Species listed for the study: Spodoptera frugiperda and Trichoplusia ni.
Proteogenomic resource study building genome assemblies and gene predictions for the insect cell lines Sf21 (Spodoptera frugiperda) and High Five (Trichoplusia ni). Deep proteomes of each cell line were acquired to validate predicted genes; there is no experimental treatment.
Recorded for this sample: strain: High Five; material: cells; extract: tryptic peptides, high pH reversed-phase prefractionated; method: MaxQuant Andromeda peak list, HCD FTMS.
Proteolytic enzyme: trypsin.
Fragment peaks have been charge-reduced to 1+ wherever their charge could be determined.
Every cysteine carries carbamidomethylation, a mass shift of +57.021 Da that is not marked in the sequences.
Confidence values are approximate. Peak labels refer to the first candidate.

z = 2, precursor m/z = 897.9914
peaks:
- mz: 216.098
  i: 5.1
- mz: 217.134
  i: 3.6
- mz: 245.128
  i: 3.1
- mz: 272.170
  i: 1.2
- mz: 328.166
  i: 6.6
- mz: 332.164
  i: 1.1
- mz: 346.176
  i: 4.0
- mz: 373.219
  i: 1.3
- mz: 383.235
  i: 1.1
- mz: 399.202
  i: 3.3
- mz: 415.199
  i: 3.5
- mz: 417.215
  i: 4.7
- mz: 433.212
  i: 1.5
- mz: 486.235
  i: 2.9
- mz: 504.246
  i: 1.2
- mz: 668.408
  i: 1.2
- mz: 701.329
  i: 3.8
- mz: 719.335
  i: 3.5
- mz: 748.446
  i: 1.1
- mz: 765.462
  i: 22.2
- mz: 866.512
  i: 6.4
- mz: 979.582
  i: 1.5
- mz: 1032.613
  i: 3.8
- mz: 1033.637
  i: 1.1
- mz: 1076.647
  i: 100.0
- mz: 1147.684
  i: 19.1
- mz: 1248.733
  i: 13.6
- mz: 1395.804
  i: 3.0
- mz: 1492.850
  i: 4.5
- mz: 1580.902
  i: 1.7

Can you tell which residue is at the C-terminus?
It is arginine (R).

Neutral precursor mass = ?
(m/z − 1.00728) × 2 = 1793.968 Da.

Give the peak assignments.
272.170 -> y2, 373.219 -> y3, 668.408 -> y6, 765.462 -> y7, 866.512 -> y8, 1076.647 -> y10, 1147.684 -> y11, 1248.733 -> y12, 1395.804 -> y13, 1492.850 -> y14, 216.098 -> b2, 719.335 -> b7, 701.329 -> b7-18, 217.134 -> internal-PF-28, 245.128 -> internal-PF, 328.166 -> internal-PFT-18, 346.176 -> internal-PFT, 417.215 -> internal-PFTA

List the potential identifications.
* SQSPFTAPITPPVVTPR | 0.99

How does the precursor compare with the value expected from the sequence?
Error in ppm: +0.4 (calculated m/z 897.9911).

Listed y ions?
y2, y3, y6, y7, y8, y10, y11, y12, y13 and y14.

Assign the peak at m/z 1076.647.
Peak at m/z 1076.647, assigned y10: the last 10 residues (PITPPVVTPR), charge 1+.